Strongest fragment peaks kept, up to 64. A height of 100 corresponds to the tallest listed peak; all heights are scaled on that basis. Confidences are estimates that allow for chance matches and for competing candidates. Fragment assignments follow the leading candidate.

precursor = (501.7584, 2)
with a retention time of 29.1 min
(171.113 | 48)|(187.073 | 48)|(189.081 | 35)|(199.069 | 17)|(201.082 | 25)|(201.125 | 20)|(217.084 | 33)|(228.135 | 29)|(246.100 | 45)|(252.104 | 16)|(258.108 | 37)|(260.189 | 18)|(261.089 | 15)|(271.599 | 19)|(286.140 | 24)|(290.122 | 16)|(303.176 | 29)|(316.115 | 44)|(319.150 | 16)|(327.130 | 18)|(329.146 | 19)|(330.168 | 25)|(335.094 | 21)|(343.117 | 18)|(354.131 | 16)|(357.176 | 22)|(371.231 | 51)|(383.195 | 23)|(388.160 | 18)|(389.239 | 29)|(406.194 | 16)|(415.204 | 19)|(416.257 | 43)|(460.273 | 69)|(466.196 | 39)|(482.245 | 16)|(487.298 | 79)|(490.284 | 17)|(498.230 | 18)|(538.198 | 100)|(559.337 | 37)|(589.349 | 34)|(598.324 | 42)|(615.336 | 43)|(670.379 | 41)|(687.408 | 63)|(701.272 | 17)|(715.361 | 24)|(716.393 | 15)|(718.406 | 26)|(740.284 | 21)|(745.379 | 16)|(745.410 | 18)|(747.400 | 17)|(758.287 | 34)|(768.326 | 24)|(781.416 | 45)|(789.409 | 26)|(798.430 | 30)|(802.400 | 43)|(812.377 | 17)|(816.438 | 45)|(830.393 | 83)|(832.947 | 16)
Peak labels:
* 389.24 = y3 +ELK
* 460.27 = y4 +A
* 559.34 = y5 +V
* 687.41 = y6 +Q
* 816.44 = y7 +E
* 187.07 = b2 +DA
* 316.12 = b3 +E
* 371.23 = y3-18
* 670.38 = y6-17
* 798.43 = y7-18
* 329.15 = internal AEQ
* 357.18 = internal EQV
Assignment: DAEQVAELK
ID confidence: 99%
Modifications: none
Theoretical neutral mass: 1001.5029 Da
Intensity explained: 25%
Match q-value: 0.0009
Protein: General vesicular transport factor p115 (Uso1, P41542)
Location: 783-791
Taxon: Rattus norvegicus

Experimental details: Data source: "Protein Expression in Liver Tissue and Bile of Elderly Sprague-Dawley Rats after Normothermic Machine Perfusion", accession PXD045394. Taxonomy: Rattus norvegicus. Liver tissue homogenized and lyophilized; bile after 6 h perfusion; FASP digestion and desalting; nanoHPLC (UltiMate 3000) coupled to ESI-QTOF Impact II; ProteinScape label-free quantification, emPAI for bile. Conditions of this sample: strain: Sprague-Dawley; material: liver tissue. Digestion protease: trypsin. Instrument used: impact II.